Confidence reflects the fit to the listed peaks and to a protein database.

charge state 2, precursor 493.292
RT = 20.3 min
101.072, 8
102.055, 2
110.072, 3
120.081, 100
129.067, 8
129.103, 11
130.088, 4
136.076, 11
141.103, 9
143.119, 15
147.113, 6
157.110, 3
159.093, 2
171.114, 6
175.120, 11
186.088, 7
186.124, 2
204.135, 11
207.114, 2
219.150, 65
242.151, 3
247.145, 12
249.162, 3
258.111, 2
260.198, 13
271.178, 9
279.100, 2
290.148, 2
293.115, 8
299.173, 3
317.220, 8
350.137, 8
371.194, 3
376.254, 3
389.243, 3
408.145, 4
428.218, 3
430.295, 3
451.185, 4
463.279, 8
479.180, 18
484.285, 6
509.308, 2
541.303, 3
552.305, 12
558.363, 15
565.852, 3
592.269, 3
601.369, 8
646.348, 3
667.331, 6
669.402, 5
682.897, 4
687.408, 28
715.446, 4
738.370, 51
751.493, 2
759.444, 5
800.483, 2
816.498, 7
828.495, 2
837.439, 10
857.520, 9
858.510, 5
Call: GAGIEGAIIGK
Est. probability: 99%
Mods: none
Elemental formula: C43H76N12O14
Monoisotopic mass: 984.5604 Da
Protein: 1-(5-phosphoribosyl)-5-[(5-phosphoribosylamino)methylideneamino] imidazole-4-carboxamide isomerase (hisA, A0A8S0XCF9)
Location: 215-225
Order not fixed by the main ion series: G1-A2, G6-I8
Fragment annotation: a(2) at 101.072, immonium E at 102.055, b(2) at 129.067, y(1)-H2O at 129.103, y(1)-NH3 at 130.088, y(1) at 147.113, b(3) at 186.088, y(2)-H2O at 186.124, y(2) at 204.135, int. AGI at 242.151, int. EGA at 258.111, a(4) at 271.178, b(4) at 299.173, y(3) at 317.220, int. AGIE at 371.194, b(5) at 428.218, prec-H2O²⁺ at 484.285, y(6) at 558.363, y(7)-H2O at 669.402, y(7) at 687.408, y(9) at 857.520
Probably mixed in: FVADYEIK, charge 2, m/z 492.76; its peaks: b(2) at 247.145, y(2) at 260.198, y(3) at 389.243, y(4) at 552.305, y(5) at 667.331, y(6) at 738.370, y(7) at 837.439

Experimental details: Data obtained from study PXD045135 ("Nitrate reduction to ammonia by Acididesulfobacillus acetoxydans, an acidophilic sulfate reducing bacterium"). Organism(s): Acididesulfobacillus acetoxydans. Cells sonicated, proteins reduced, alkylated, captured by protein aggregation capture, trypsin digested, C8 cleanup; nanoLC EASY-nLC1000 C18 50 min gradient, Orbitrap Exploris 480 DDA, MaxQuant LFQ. The sample: strain: DSM 29876; material: cells; medium: anoxic basal medium with glycerol and yeast extract; time: mid-exponential phase; treatment: nitrate as electron acceptor (20 mM nitrate). Proteolysis: trypsin. Setup: Orbitrap Exploris 480, HCD.